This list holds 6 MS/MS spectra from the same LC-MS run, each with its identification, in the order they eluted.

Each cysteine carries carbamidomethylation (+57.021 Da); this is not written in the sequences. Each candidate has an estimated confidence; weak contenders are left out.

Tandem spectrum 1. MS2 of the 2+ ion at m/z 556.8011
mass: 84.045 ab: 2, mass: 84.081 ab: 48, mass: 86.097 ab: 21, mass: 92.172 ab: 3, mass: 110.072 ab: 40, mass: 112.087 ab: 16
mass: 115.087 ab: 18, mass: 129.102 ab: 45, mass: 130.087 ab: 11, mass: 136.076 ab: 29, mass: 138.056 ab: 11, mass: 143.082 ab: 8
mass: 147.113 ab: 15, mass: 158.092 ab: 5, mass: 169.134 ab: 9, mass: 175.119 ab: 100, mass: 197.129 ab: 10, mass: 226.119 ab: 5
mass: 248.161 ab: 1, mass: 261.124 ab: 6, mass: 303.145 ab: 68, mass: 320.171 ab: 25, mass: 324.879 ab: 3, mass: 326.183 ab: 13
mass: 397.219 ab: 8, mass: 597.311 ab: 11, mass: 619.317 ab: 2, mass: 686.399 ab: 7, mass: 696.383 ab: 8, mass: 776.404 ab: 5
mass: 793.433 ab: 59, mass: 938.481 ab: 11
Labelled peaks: y1 175.119, y5 597.311, y6 696.383, y7 793.433, y7++ 397.219, b2 320.171, b6 686.399, b8 938.481, y1-NH3 158.092, y7-NH3 776.404, b2-NH3 303.145, int PV-CO 169.134, int PV 197.129, int PVVAHD 619.317, imm H 110.072, imm R-NH3 112.087, imm Y 136.076
Putative peptide: YRPVVAHDR
Reliability: secure
Other possibilities: none in contention
Molecular formula: C49H77N17O13
Stretches of unproven order: Y1-R2, V5-A6, H7-D8

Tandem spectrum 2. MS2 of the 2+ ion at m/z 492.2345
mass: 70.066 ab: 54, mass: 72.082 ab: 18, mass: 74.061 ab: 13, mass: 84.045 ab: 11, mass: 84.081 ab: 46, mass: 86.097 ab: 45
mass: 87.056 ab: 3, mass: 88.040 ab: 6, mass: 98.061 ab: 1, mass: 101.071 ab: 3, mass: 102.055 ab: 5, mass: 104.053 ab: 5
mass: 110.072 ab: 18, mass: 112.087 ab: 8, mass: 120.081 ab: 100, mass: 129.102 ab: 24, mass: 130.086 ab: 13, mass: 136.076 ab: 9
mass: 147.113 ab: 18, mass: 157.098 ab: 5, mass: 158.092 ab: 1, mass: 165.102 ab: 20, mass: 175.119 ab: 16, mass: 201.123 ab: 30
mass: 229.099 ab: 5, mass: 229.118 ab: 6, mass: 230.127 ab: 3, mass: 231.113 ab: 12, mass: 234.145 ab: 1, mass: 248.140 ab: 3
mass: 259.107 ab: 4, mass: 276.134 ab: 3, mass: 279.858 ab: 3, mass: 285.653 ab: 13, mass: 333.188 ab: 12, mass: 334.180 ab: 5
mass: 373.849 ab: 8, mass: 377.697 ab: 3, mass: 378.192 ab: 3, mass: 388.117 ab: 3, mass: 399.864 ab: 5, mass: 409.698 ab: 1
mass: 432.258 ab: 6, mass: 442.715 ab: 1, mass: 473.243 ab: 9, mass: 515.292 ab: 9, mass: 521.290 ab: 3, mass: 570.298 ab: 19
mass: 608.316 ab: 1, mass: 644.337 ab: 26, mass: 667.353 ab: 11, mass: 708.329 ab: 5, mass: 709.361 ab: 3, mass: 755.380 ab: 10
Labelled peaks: y1 175.119, y3 333.188, y4 432.258, y6 708.329, b2 276.134, y1-NH3 158.092, y5-CH4SO 515.292, y6-CH4SO 644.337, y7-H2O++ 409.698, b2-NH3 259.107, a2 248.140, imm V 72.082, imm T 74.061, imm E-H2O 84.045, imm Q 101.071, imm E 102.055, imm M 104.053, imm R-NH3 112.087, imm F 120.081
Putative peptide: FQEM[+15.9949]VGTR
Reliability: secure
Other possibilities: none in contention
Molecular formula: C41H66N12O14S
Stretches of unproven order: F1-Q2, E3-M4, G6-T7

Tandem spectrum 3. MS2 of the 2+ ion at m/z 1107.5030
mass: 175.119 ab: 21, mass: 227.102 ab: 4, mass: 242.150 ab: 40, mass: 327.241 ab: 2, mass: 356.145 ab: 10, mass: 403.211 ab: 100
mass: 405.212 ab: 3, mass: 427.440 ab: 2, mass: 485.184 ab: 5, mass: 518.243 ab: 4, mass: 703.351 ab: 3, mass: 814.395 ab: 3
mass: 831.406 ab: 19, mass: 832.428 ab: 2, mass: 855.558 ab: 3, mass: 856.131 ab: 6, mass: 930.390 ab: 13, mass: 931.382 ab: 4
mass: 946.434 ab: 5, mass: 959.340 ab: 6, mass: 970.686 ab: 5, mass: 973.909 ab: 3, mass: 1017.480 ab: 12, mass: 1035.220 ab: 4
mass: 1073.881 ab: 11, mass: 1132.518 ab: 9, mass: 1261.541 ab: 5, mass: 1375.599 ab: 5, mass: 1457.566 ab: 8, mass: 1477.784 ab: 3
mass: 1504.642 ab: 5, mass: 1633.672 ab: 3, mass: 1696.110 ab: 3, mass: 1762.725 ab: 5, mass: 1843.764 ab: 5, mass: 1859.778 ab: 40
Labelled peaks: y1 175.119, y3 403.211, y4 518.243, y6 703.351, y7 831.406, y8 946.434, y9 1017.480, y10 1132.518, y11 1261.541, y12 1375.599, y13 1504.642, y14 1633.672, y15 1762.725, y16 1859.778, y16++ 930.390, b3 242.150, y7-NH3 814.395, int PE 227.102, int PEE 356.145, int PEEE 485.184
Putative peptide: AGLLPEEENEDADQGKDPMR
Reliability: secure
Other possibilities: none in contention
Molecular formula: C90H144N26O37S
Stretches of unproven order: A1-L3, G15-K16, P18-M19

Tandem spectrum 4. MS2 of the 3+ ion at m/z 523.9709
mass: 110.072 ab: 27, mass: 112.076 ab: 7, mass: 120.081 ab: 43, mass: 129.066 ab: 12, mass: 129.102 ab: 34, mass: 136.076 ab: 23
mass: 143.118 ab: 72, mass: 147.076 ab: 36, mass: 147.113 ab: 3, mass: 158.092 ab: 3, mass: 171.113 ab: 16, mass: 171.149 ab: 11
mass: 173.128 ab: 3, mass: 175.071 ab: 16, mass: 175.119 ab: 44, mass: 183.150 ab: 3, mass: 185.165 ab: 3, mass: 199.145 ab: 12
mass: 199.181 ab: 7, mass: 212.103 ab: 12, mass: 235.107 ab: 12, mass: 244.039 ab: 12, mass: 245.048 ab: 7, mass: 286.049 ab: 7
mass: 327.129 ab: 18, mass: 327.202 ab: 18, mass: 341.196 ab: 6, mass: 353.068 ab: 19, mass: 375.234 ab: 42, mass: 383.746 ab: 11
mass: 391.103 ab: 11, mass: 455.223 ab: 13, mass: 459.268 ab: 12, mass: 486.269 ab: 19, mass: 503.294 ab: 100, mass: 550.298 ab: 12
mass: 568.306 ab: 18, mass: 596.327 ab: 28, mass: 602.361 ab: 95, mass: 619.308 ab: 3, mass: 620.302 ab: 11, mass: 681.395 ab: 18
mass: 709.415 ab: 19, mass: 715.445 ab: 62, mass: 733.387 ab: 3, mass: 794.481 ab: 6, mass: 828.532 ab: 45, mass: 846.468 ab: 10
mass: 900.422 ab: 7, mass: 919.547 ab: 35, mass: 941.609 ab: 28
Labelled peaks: y1 175.119, y3 375.234, y4 503.294, y5 602.361, y6 715.445, y7 828.532, y8 941.609, b2 175.071, y1-NH3 158.092, y4-NH3 486.269, a2 147.076, int PN 212.103, int PND 327.129, int PNDK 455.223, int PNDKL 568.306, int PNDKLL 681.395
Putative peptide: SSPNDKLLLVQSLR
Reliability: secure
Other possibilities: none in contention
Molecular formula: C68H120N20O22
Stretches of unproven order: P3-K6, S12-L13
Further peaks fit a co-eluting peptide: GLAYLHTGQEVPIIHGNIR, 4+, precursor 522.79. Ions: b2 171.113, y4 459.268, y5 596.327, y6 709.415, y8 919.547

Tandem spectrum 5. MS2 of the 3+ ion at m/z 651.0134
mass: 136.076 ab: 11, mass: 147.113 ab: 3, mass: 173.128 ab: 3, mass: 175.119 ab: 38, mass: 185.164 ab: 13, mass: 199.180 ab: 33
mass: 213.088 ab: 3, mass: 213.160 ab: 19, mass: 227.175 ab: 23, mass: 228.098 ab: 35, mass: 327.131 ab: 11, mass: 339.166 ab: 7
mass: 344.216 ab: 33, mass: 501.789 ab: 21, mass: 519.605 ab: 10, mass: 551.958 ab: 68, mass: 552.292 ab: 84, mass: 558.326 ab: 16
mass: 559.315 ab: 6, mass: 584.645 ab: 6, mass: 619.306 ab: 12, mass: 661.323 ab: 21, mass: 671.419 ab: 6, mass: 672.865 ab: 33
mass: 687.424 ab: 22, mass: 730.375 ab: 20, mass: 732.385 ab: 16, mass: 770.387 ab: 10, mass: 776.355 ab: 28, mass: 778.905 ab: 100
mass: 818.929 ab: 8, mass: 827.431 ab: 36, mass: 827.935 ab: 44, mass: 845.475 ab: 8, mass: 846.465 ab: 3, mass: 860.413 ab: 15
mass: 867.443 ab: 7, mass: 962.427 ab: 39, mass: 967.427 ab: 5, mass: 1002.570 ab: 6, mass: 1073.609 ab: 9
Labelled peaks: y1 175.119, y6 687.424, y6++ 344.216, y9 1002.570, y9++ 501.789, y12++ 672.865, y13++ 730.375, y14++ 778.905, y15++ 827.431, y15+++ 551.958, y14-NH3++ 770.387, y16-NH3++ 867.443, a2 173.128, int PDN 327.131, y15+++ M+1 552.292, y15++ M+1 827.935
Putative peptide: LSPPPDNIDSLDSAVVRR
Reliability: probable
Other possibilities: none in contention
Molecular formula: C83H139N25O29
Stretches of unproven order: L1-P3, N7-D9, S10-D12, S13-R17

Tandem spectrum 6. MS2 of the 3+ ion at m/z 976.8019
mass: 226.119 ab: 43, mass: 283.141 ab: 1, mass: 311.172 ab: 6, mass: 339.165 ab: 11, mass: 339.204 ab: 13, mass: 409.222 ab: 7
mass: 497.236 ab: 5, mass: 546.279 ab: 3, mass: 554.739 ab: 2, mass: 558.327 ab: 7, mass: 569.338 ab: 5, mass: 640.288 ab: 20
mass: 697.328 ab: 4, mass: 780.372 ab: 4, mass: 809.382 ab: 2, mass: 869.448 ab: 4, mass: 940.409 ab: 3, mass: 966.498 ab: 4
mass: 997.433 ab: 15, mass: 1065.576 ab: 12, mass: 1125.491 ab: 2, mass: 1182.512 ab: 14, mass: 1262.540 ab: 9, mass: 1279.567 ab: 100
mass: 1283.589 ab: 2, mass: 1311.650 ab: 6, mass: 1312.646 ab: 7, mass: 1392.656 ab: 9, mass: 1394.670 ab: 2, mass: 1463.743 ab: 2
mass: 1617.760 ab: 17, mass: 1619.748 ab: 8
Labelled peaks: y3 409.222, y4 546.279, y6 780.372, y7 940.409, y8 997.433, y9 1125.491, y10 1182.512, y11 1279.567, y11++ 640.288, y12 1392.656, y14 1617.760, y14++ 809.382, b13 1311.650, b19++ 966.498, y9-NH3++ 554.739, y11-NH3 1262.540, int PQ 226.119, int PGQ 283.141, int PVN 311.172, int PQL 339.204, int PVNAD 497.236, b13 M+1 1312.646
Putative peptide: MDPVNADKGNLGVPQLPGQGCSFHSFR
Reliability: probable
Other possibilities: none in contention
Molecular formula: C126H194N38O39S2
Stretches of unproven order: M1-V13, P14-Q15, S22-F23, S25-R27

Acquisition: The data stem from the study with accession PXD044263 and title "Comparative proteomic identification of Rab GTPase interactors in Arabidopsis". Species: Arabidopsis thaliana. The study sought candidate interactors of post-Golgi Rab GTPases in Arabidopsis roots. GFP-tagged RAB-A5c, RAB-A2a and RAB-G3f were pulled down with anti-GFP beads from crosslinked microsomes, with untagged wild-type Col-0 plants as control, about three replicates per line. Interactor lists were ranked by comparing the proteomes. Proteins were cut into peptides with trypsin. Measured on Q Exactive.